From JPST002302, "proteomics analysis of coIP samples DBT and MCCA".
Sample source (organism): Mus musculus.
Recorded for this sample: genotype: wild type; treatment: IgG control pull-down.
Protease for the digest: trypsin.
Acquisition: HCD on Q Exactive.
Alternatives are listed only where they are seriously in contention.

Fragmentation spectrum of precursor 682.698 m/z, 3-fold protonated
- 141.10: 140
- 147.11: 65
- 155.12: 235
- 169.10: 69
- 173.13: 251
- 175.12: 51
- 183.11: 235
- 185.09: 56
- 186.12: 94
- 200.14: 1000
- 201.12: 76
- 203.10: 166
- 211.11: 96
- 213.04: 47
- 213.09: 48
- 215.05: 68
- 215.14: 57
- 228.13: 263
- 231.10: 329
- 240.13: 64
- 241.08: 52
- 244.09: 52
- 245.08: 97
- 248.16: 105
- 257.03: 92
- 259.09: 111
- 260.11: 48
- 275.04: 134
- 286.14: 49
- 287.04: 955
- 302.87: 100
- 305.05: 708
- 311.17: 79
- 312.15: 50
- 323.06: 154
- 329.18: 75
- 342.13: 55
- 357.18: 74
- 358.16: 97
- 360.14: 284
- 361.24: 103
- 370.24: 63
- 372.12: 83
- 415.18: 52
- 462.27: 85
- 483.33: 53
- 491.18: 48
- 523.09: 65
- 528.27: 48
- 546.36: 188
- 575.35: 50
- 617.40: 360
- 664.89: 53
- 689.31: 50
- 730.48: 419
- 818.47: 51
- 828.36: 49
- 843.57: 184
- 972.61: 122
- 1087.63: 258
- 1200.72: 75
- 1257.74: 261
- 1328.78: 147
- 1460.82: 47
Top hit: NLTEEMAGLDEIIAK(+57.02)LTK (0.90)
Modifications: carbamidomethylation on K15; Molecular formula: C88H152N22O31S; Calculated monoisotopic mass: 2045.0715 Da; Cleavages seen: 14 of 17; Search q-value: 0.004; Protein match: Myosin-6 (Myh6, Q02566); Location: 979-996; Observed mass: 2045.072 Da; Residues the ladder does not order: N1-L2, E4-M6
Interpreted peaks:
- 141.10: 140 [n/a]
- 147.11: 65 [y1]
- 155.12: 235 [n/a]
- 169.10: 69 [n/a]
- 173.13: 251 [n/a]
- 175.12: 51 [n/a]
- 183.11: 235 [n/a]
- 185.09: 56 [n/a]
- 186.12: 94 [n/a]
- 200.14: 1000 [a2]
- 201.12: 76 [n/a]
- 203.10: 166 [internal TE-CO]
- 211.11: 96 [b2-NH3]
- 213.04: 47 [n/a]
- 213.09: 48 [internal TE-H2O]
- 215.05: 68 [n/a]
- 215.14: 57 [internal LT]
- 228.13: 263 [b2]
- 231.10: 329 [internal TE]
- 240.13: 64 [n/a]
- 241.08: 52 [internal EE-H2O]
- 244.09: 52 [n/a]
- 245.08: 97 [internal DE]
- 248.16: 105 [y2]
- 257.03: 92 [n/a]
- 259.09: 111 [internal EE]
- 260.11: 48 [internal MAG]
- 275.04: 134 [n/a]
- 286.14: 49 [internal GLD]
- 287.04: 955 [n/a]
- 302.87: 100 [n/a]
- 305.05: 708 [n/a]
- 311.17: 79 [b3-H2O]
- 312.15: 50 [b3-NH3]
- 323.06: 154 [n/a]
- 329.18: 75 [b3]
- 342.13: 55 [internal TEE-H2O]
- 357.18: 74 [internal AGLD]
- 358.16: 97 [internal LDE]
- 360.14: 284 [internal TEE]
- 361.24: 103 [y3]
- 370.24: 63 [internal IAK(+57.02)]
- 372.12: 83 [n/a]
- 415.18: 52 [internal GLDE]
- 462.27: 85 [n/a]
- 483.33: 53 [internal IIAK(+57.02)]
- 491.18: 48 [internal TEEM]
- 523.09: 65 [n/a]
- 528.27: 48 [n/a]
- 546.36: 188 [y4]
- 575.35: 50 [n/a]
- 617.40: 360 [y5]
- 664.89: 53 [y12++]
- 689.31: 50 [n/a]
- 730.48: 419 [y6]
- 818.47: 51 [n/a]
- 828.36: 49 [b8-H2O]
- 843.57: 184 [y7]
- 972.61: 122 [y8]
- 1087.63: 258 [y9]
- 1200.72: 75 [y10]
- 1257.74: 261 [y11]
- 1328.78: 147 [y12]
- 1460.82: 47 [n/a]